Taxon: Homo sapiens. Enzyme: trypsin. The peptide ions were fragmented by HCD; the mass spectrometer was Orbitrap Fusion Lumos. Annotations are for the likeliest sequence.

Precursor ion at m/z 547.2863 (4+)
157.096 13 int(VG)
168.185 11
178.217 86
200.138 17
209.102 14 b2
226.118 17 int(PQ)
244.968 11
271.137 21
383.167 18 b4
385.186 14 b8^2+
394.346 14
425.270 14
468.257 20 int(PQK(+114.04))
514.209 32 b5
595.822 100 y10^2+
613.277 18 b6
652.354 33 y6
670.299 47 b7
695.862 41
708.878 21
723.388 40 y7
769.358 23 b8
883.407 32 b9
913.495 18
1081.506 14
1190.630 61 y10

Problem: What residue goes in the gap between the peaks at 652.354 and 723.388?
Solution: The distance between the peaks is 71.034, which fits the residue mass of alanine (A), 71.037.

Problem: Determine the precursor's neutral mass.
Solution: First m/z − 1.00728, then × 4: 2185.116 Da.

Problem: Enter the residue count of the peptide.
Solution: 20 residues long.

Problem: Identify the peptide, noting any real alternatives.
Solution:
* AHSSMVGVNLPQK(+114.04)AGGFLMK | 99%